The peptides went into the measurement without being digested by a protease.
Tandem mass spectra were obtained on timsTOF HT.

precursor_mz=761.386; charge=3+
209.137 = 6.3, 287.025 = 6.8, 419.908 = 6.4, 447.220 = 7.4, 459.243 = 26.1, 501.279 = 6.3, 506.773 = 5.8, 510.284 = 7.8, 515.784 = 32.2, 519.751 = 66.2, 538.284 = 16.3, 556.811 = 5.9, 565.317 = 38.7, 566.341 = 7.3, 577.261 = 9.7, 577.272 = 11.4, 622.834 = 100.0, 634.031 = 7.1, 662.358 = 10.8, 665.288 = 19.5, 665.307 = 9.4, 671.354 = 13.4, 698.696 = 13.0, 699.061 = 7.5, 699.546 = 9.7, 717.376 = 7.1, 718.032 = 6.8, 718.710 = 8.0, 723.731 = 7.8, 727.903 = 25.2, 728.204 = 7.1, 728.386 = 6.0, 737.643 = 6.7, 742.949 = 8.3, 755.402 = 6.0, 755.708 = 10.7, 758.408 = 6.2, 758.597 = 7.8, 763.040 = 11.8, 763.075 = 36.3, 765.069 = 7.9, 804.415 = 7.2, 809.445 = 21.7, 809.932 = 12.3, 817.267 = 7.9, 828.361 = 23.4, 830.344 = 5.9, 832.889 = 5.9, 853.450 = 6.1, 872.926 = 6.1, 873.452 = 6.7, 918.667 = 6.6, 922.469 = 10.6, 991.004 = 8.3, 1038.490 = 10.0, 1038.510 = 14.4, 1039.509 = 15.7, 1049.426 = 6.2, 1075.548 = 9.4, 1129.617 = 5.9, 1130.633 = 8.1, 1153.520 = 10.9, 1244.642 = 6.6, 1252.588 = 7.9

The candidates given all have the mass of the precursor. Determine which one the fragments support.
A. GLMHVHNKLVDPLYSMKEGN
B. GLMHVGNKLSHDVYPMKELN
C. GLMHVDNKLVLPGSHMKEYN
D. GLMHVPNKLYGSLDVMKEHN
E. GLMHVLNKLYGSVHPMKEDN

Which one? A, GLMHVHNKLVDPLYSMKEGN. The number of matched b and y ions is 23 for A, 5 for B, 6 for C, 5 for D and 5 for E.

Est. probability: 99%
Fragment annotation: 447.220 y4 | 459.243 b8++ | 506.773 b9-H2O++ | 510.284 a5 | 515.784 b9++ | 519.751 y9++ | 538.284 b5 | 556.811 b10-NH3++ | 565.317 b10++ | 577.261 y10++ | 622.834 b11++ | 662.358 b12-H2O++ | 665.288 y6 | 671.354 b12++ | 727.903 b13++ | 755.708 p-NH3+++ | 804.415 y14++ | 809.445 b14++ | 828.361 y7 | 872.926 y15++ | 922.469 y16++ | 991.004 y17++ | 1038.490 y9 | 1038.510 b18-NH3++ | 1075.548 b19++ | 1129.617 b10 | 1153.520 y10 | 1244.642 b11 | 1252.588 y11